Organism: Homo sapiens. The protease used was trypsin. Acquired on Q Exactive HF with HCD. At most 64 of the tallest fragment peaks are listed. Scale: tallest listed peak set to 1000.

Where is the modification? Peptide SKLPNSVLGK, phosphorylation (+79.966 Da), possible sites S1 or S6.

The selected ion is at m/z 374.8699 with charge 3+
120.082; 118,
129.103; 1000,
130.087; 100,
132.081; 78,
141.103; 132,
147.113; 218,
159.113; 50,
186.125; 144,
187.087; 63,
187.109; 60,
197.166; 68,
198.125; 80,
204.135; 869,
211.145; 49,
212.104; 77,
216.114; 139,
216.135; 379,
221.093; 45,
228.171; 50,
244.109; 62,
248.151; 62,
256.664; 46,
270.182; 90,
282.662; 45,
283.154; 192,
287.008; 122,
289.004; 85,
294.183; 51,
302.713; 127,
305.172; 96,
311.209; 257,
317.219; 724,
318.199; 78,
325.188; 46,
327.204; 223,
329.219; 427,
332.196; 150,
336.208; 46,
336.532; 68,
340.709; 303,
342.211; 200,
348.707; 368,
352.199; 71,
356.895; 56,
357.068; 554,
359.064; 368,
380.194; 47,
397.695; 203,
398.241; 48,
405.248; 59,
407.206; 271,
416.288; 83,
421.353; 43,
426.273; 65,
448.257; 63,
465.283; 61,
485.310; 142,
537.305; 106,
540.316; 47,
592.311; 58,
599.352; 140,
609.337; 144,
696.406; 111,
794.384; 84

Answer: S6 (SKLPNS[+79.9663]VLGK). The evidence from b2 at 216.135, b3 at 329.219 and y7++ at 397.695 fits S6 and not S1.

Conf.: confident
What each peak is: 147.113: y1, 204.135: y2, 317.219: y3, 159.113: y3++, 416.288: y4, 794.384: y7, 397.695: y7++, 216.135: b2, 329.219: b3, 426.273: b4, 540.316: b5, 129.103: y1-H2O, 130.087: y1-NH3, 186.125: y2-H2O, 187.109: y2-NH3, 485.310: y5-H3PO4, 599.352: y6-H3PO4, 696.406: y7-H3PO4, 348.707: y7-H3PO4++, 405.248: y8-H3PO4++, 198.125: b2-H2O, 311.209: b3-H2O, 609.337: b6-H3PO4, 305.172: b6-H3PO4++, 342.211: precursor-H3PO4+++, 211.145: internal LP, 212.104: internal PN, 270.182: internal VLG, 325.188: internal LPN